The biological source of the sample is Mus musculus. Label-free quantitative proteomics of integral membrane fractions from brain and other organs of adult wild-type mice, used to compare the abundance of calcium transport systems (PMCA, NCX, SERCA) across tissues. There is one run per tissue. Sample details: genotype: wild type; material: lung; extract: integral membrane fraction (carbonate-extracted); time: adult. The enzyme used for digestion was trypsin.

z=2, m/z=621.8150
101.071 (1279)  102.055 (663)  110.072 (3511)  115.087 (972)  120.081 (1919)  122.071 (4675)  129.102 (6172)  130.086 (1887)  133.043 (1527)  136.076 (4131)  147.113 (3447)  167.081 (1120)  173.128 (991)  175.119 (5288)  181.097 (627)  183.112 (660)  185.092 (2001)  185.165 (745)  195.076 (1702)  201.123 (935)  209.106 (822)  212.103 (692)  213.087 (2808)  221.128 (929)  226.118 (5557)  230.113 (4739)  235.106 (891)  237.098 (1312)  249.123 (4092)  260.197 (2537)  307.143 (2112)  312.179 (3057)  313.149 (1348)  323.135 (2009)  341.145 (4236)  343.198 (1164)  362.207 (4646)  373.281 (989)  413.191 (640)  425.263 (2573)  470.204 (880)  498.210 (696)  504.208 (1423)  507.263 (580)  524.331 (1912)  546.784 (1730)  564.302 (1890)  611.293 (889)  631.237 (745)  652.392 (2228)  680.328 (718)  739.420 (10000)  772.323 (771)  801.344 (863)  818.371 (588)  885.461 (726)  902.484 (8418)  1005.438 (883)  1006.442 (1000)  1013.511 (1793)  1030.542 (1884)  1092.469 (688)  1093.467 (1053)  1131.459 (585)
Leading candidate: (+27.99)-SPQYSQVIHR, high, 85%
Molecular formula: C54H83N17O17
Calculated mass: 1241.6153 Da
Explained intensity: 53%
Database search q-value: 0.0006
Residues whose order the peaks leave open: none
Ion assignments: 101.071 = immonium Q; 110.072 = immonium H; 136.076 = immonium Y; 175.119 = y1; 185.092 = a2; 195.076 = b2-H2O; 213.087 = b2; 226.118 = internal-PQ; 312.179 = y2; 313.149 = a3; 323.135 = b3-H2O; 341.145 = b3; 425.263 = y3; 504.208 = b4; 507.263 = y8-NH3++; 524.331 = y4; 564.302 = y9++; 652.392 = y5; 739.420 = y6; 801.344 = b7-NH3; 818.371 = b7; 885.461 = y7-NH3; 902.484 = y7; 1013.511 = y8-NH3; 1030.542 = y8